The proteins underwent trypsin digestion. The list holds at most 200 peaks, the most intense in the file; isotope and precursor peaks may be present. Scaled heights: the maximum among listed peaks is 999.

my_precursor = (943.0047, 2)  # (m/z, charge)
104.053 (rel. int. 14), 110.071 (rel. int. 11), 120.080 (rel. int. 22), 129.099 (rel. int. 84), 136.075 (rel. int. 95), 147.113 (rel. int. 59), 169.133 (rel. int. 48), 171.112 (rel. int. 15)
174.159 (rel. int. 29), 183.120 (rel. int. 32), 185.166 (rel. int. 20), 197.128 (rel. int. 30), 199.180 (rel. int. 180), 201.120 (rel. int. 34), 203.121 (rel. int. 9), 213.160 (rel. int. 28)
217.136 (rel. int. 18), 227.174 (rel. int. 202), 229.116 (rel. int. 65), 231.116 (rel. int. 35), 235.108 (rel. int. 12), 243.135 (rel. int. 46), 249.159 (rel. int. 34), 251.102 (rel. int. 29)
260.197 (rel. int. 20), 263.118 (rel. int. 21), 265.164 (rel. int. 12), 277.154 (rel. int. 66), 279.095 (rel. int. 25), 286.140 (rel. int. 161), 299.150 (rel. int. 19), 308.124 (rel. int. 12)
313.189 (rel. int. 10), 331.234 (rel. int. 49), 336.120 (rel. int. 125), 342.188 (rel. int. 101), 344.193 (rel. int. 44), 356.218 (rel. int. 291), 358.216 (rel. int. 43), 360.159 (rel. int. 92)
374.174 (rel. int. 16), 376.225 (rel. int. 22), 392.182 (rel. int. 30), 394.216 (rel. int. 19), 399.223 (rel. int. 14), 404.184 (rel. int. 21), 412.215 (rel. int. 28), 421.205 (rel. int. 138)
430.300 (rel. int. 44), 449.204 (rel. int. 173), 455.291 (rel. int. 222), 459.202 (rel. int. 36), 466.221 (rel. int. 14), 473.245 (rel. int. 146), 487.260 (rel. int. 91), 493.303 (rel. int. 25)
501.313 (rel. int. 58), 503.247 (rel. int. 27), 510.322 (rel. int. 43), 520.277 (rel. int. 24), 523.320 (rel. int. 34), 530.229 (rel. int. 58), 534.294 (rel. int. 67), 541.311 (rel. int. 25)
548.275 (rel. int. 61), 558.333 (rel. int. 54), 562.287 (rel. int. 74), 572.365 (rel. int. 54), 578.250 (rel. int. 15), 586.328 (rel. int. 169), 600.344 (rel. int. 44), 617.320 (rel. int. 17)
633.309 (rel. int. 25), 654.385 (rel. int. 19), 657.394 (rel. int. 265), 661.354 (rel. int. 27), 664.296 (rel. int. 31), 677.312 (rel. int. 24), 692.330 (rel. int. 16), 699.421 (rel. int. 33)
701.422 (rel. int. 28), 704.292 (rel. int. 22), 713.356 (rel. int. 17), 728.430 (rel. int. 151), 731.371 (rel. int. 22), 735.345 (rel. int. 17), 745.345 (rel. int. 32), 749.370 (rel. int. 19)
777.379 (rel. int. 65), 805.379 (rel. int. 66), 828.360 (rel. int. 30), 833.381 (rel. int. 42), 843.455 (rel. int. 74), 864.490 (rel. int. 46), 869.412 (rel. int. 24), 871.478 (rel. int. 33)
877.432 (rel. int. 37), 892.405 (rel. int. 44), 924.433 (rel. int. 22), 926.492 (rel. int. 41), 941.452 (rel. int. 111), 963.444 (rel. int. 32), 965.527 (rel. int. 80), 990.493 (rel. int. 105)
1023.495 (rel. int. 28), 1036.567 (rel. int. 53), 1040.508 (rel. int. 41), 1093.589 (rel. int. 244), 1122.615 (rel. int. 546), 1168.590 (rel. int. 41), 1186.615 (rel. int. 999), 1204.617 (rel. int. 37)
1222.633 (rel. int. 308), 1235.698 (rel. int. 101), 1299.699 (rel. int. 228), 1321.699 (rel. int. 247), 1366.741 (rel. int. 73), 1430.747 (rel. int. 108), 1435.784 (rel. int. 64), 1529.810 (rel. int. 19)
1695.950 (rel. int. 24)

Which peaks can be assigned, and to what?
104.053 imm M
147.113 y1
199.180 a2
227.174 b2
342.188 MLP internal
356.218 b3
360.159 EVM internal
455.291 b4
473.245 IEVM internal
530.229 PVM[Oxidation]DA internal
558.333 a5
586.328 b5
657.394 y6
728.430 y7
843.455 y8
926.492 y9-CH4SO
990.493 y9
1122.615 y11-CH4SO
1186.615 y11
1235.698 y12-CH4SO
1299.699 y12
1366.741 y13-CH4SO
1430.747 y13
1529.810 y14

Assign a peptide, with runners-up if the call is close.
{"LIEVMLPVM[Oxidation]DAPSNLVK": "90%"}

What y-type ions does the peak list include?
y1, y6, y7, y8, y9, y11, y12, y13 and y14.

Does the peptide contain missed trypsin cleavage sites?
None were missed.